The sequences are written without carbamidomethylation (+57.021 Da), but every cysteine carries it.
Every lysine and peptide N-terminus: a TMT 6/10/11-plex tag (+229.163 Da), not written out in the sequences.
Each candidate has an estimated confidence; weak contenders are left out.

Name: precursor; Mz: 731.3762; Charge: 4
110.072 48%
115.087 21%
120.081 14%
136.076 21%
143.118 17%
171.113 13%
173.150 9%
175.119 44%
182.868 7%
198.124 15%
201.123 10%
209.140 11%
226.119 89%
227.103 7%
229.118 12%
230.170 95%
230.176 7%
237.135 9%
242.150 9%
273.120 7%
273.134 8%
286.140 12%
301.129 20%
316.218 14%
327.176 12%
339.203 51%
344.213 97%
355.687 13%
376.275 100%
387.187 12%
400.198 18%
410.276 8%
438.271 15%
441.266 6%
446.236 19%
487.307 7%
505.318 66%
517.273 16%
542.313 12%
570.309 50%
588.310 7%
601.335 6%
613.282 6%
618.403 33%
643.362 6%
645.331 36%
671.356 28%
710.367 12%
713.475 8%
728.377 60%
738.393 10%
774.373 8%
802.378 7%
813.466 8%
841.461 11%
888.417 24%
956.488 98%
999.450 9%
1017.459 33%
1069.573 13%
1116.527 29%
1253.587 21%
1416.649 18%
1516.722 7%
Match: NPETGLDLPQLVYHVENEGAAGVDR 0.99
Error: +1.2 ppm
Backbone bonds with an ion: 19 of 24
Source protein: Inositol polyphosphate 1-phosphatase (INPP1, P49441)
Residues: 341-365
Order not shown by the fragments: P9-V12, G22-D24
Fragment assignments: 110.072 = immonium H, 136.076 = immonium Y, 143.118 = int(GL-CO), 171.113 = int(GL), 175.119 = y1, 198.124 = int(PQ-CO), 201.123 = int(LD-CO), 209.140 = int(HV-CO), 226.119 = int(PQ), 227.103 = int(PE), 229.118 = int(LD), 230.170 = cleaved tag, 237.135 = int(HV), 242.150 = int(QL), 273.120 = y2-NH3, 273.134 = int(YH-CO), 286.140 = int(GLD), 301.129 = int(YH), 316.218 = a1, 339.203 = int(LPQ), 344.213 = b1, 387.187 = int(TGLD), 400.198 = int(VYH), 438.271 = int(PQLV), 441.266 = b2, 446.236 = y4, 517.273 = y5, 542.313 = a3, 570.309 = b3, 588.310 = y6, 601.335 = int(PQLVY), 613.282 = int(PETGLD), 643.362 = a4, 645.331 = y7, 671.356 = b4, 710.367 = b5-H2O, 728.377 = b5, 738.393 = int(PQLVYH), 774.373 = y8, 813.466 = a6, 841.461 = b6, 888.417 = y9, 956.488 = b7, 999.450 = y10-H2O, 1017.459 = y10, 1069.573 = b8, 1116.527 = y11, 1253.587 = y12, 1416.649 = y13

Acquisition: The sample was sourced from Homo sapiens. The proteins were cleaved with trypsin. Fragment spectra were generated by HCD and measured on Q Exactive HF.